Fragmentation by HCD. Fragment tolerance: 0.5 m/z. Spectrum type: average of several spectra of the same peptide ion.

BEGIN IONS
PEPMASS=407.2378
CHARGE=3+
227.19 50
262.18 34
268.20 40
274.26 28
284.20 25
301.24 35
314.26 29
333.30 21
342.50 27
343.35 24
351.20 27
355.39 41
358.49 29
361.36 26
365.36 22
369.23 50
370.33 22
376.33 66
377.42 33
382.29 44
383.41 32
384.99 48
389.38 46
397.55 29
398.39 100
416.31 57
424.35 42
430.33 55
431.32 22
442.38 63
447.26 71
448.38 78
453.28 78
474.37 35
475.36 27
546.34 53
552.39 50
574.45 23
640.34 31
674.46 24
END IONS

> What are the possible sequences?
KL[Label:13C(6)]LSPEVANDK - 0.99

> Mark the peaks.
y2 at 262.18 | a3 at 333.30 | b3 at 361.36 | y3 at 376.33 | y8(2+) or b4-H2O at 430.33 | y4 at 447.26 | b4 at 448.38 | y5 or y10(2+) at 546.34 | b6 at 674.46